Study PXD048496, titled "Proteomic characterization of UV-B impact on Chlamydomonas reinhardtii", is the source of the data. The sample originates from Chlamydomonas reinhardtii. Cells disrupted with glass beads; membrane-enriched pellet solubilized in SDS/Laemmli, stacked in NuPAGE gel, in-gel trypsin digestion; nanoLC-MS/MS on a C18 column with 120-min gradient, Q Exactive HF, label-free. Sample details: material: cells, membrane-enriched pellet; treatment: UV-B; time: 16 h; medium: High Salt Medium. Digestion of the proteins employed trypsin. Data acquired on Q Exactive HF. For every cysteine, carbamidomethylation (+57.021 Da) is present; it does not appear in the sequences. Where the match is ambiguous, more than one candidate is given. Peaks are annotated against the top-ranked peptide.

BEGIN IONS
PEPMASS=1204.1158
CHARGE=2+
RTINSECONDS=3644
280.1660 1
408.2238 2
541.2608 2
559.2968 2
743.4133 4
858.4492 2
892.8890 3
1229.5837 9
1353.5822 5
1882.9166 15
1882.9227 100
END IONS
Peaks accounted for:
559.2968: y(5)
743.4133: y(7) +AI
858.4492: y(8) +D
1229.5837: y(12)
1882.9227: y(19)
408.2238: b(5)-H2O
541.2608: internal PGSEGL
First choice: AGVPTVPGSEGLIQGDADAIANAQR (60%)
Neutral mass: 2406.217 Da